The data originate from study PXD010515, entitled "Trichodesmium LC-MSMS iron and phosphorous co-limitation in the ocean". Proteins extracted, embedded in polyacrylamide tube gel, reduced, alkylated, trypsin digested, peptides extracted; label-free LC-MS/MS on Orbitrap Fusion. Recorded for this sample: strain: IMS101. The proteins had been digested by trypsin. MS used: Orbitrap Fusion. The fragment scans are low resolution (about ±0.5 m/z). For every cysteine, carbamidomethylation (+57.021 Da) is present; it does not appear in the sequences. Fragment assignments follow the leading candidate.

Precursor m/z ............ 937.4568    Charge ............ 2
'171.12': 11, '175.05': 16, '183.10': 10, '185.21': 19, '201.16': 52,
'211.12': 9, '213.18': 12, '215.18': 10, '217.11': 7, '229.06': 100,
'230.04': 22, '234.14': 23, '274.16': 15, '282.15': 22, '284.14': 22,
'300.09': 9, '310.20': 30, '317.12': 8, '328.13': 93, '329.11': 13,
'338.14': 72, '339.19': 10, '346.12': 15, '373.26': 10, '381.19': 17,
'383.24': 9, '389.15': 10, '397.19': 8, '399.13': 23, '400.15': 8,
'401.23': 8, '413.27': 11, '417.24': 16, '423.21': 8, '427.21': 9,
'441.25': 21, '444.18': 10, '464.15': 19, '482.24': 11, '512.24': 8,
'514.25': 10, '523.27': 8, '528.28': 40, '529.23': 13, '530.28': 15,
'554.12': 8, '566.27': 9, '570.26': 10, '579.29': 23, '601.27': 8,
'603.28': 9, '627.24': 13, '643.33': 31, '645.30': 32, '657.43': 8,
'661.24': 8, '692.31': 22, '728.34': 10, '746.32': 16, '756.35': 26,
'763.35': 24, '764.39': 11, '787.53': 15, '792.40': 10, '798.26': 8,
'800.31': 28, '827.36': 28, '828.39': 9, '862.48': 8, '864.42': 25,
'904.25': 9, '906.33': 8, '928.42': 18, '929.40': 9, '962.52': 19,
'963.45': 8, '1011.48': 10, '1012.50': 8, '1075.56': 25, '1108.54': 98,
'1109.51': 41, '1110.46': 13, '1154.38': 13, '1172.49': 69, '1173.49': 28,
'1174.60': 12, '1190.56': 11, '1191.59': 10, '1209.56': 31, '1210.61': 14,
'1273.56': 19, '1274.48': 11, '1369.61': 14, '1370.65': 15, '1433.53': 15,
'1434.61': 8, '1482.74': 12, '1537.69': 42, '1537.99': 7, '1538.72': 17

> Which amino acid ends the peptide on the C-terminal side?
Lysine, symbol K.

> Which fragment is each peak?
y2 +SK 234.14
y3 +M[Oxidation] 381.19
y4 +F 528.28
y5 +D 643.33
y6 +L 756.35
y7 +A 827.36
y9 +FT 1075.56
y10 +P 1172.49
y11 +T 1273.56
y12 +C 1433.53
b2 +EV 229.06
b3 +V 328.13
b4 +L 441.25
b5 +C 601.27
y2-NH3 217.11
b2-H2O 211.12
b3-H2O 310.20
b4-H2O 423.21
a2 201.16
a3 300.09
a4 413.27
y4 isotope 529.23
y7 isotope 828.39
y10 isotope 1173.49
y11 isotope 1274.48
y12 isotope 1434.61

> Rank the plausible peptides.
EVVLCTPFTALDFM[Oxidation]SK
Posterior probability: 99%

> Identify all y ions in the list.
y2, y3, y4, y5, y6, y7, y9, y10, y11 and y12.

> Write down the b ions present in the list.
b2, b3, b4 and b5.